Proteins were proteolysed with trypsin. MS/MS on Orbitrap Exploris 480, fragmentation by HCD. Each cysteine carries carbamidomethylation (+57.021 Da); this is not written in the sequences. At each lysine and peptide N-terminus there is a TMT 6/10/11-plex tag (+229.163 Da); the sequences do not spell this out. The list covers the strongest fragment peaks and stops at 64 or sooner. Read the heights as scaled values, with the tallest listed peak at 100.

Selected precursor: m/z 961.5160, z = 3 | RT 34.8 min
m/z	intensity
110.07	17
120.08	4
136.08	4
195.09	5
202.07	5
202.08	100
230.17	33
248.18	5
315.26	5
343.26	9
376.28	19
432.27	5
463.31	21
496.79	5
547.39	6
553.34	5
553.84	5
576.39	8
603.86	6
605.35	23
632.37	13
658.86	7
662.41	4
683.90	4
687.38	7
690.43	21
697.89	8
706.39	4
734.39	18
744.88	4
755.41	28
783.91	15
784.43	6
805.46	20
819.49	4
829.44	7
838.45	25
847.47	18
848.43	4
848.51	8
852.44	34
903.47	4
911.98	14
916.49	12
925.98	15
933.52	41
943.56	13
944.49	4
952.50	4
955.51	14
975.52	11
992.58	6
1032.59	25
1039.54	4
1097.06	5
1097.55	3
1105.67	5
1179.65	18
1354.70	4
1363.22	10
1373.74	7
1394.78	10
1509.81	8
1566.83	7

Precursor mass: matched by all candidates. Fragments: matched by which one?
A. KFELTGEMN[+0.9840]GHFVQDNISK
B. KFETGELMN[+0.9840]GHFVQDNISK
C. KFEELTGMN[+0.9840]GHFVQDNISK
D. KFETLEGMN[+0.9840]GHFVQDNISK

C = KFEELTGMN[+0.9840]GHFVQDNISK.

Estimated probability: 99%
Explained peaks: 110.07 = Imm-H, 120.08 = Imm-F, 195.09 = int. GH, 230.17 = intact tag, 376.28 = y1, 432.27 = b3^2, 463.31 = y2, 496.79 = b4^2, 553.34 = b5^2, 553.84 = b5^2 isotope, 576.39 = y3, 603.86 = b6^2, 632.37 = b7^2, 658.86 = y9^2, 687.38 = y10^2, 690.43 = y4, 697.89 = b8^2, 744.88 = y11^2, 755.41 = b9^2, 783.91 = b10^2, 805.46 = y5, 852.44 = b11^2, 916.49 = y6-NH3, 925.98 = b12^2, 933.52 = y6, 955.51 = p-H2O^3, 975.52 = b13^2, 992.58 = b4, 1032.59 = y7, 1039.54 = b14^2, 1097.06 = b15^2, 1105.67 = b5, 1179.65 = y8, 1373.74 = y10, 1394.78 = b8, 1509.81 = b9, 1566.83 = b10